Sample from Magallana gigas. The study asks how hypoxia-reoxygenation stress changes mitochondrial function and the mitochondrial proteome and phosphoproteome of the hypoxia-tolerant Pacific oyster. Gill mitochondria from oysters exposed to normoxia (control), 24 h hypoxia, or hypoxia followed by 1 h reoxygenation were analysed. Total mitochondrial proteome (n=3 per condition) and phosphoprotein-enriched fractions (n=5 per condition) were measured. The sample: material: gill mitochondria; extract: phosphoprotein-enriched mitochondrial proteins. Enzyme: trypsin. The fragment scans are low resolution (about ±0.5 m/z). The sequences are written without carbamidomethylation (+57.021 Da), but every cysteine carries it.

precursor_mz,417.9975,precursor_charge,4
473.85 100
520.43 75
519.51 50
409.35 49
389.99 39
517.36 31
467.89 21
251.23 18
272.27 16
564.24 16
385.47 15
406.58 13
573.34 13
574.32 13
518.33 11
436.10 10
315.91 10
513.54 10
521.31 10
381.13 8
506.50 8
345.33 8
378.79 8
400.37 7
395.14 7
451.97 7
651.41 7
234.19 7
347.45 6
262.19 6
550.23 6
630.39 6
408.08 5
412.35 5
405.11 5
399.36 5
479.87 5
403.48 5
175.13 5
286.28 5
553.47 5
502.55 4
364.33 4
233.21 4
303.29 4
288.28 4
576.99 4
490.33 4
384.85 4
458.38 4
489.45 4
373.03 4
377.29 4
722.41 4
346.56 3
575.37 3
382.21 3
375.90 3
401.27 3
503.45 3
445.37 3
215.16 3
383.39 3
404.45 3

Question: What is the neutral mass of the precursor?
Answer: From (m/z − 1.00728) × 4 we get 1667.961 Da.

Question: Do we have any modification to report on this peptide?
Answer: No, there is none to report.

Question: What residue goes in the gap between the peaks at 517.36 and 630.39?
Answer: A difference of 113.03 is observed; it matches leucine or isoleucine (L/I), residue mass 113.08.

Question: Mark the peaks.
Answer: 175.13 = y1+; 303.29 = y2+; 517.36 = y4+; 630.39 = y5+; 315.91 = y5++; 436.10 = y11+++; 473.85 = y12+++; 519.51 = y13+++; 251.23 = b2+; 364.33 = b3+; 520.43 = b9++; 518.33 = y4+ M+1

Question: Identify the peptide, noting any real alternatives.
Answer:
1) LHLGDRPIHITLQR - very high, 99%

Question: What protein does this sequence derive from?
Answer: TraB domain-containing protein (A0A8W8M6V3), residues 238 to 251 (other genes whose proteins hold it: 5).

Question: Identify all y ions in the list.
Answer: y1, y2, y4, y5, y11, y12 and y13.

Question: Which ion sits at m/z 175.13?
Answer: The ion y1+ accounts for m/z 175.13: the last residue (R), charge 1+.

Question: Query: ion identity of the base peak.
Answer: m/z 473.85 = y12+++; the last 12 residues (LGDRPIHITLQR), charge 3+.